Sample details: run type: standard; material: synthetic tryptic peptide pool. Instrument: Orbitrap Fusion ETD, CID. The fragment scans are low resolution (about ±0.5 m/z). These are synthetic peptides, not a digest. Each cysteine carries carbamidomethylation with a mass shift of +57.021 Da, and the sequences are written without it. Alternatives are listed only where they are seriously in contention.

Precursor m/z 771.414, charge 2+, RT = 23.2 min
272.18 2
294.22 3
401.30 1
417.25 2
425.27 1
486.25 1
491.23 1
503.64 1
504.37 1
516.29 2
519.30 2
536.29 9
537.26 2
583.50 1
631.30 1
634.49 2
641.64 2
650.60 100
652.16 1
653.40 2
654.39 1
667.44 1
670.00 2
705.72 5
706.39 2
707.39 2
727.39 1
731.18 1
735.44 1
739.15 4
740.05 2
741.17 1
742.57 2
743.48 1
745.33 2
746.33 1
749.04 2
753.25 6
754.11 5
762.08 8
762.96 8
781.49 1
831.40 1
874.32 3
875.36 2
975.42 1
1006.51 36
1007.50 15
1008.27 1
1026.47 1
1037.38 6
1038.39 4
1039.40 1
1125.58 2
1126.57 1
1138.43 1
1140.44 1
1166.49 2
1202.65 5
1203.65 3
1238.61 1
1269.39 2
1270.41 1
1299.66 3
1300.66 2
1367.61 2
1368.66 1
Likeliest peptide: GGQPPVPQQHVLER
Estimated probability: 99%
Modifications: none; Molecular formula: C67H108N22O20; Monoisotopic mass: 1540.8110 Da; Cleavages seen: 5 of 13; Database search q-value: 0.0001; Measured neutral mass: 1540.813 Da; Order taken from the database: G1-Q3, P5-V6, P7-Q9, H10-V11, L12-R14
Explained peaks:
417.25	y3
519.30	b6-NH3
536.29	b6
537.26	b6 isotope
650.60	y11²⁺
653.40	y5
654.39	y5 isotope
762.08	p-H2O²⁺
1006.51	y8
1007.50	y8 isotope
1125.58	b11
1126.57	b11 isotope
1202.65	y10
1203.65	y10 isotope
1299.66	y11
1300.66	y11 isotope